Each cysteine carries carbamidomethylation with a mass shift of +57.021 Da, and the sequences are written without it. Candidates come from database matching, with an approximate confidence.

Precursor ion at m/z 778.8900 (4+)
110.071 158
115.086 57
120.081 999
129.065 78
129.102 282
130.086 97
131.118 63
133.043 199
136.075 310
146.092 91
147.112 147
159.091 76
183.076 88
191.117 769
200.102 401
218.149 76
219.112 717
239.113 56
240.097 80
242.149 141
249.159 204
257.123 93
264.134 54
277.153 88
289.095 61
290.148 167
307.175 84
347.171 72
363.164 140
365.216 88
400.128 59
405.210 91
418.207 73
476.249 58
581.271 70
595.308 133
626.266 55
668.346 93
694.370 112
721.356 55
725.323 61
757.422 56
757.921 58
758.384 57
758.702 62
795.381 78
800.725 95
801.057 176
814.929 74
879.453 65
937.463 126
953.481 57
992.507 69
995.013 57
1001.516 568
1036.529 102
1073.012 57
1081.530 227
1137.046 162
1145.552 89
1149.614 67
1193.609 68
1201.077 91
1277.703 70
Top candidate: AFAQYLQQCPFEDHVKLVNEVTEFAK selected as M+1 - 90%
Modified residues: only the fixed ones; Monoisotopic mass: 3110.5172 Da; Matched intensity: 82%; Bonds covered: 18 of 25; Taxon: Homo sapiens; Residues the ladder does not order: A1-F2, L6-Q7, P10-F11, H14-V15, N19-V21, T22-E23
Ion assignments: 110.071: immonium H; 120.081: immonium F; 129.102: y1-H2O; 130.086: y1-NH3; 133.043: immonium C(cam); 136.075: immonium Y; 147.112: y1; 191.117: a2; 200.102: internal AQ; 218.149: y2; 219.112: b2; 242.149: internal LQ; 249.159: internal YL-CO; 257.123: internal QQ; 277.153: internal YL; 289.095: internal QC; 290.148: b3; 347.171: internal FAQ; 363.164: internal AQY; 365.216: y3; 405.210: internal QYL; 418.207: b4; 476.249: y4-H2O; 581.271: b5; 595.308: y5; 721.356: y18³⁺; 725.323: internal PFEDHV; 757.422: y13²⁺; 757.921: y13²⁺ 13C; 814.929: y14²⁺; 879.453: y15²⁺; 937.463: y8; 992.507: y17-H2O²⁺; 1001.516: y17²⁺; 1036.529: y9; 1073.012: y18-NH3²⁺; 1081.530: y18²⁺; 1137.046: y19-NH3²⁺; 1145.552: y19²⁺; 1149.614: y10; 1201.077: b20-NH3²⁺; 1277.703: y11

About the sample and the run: Biological source: Homo sapiens. Recorded for this sample: material: urine; clinical group: healthy; extract: protein fraction (ultrafiltration retentate, digested); fraction: fraction 7-9; method: LC-MS/MS, Q Exactive. Peptides were fragmented with HCD.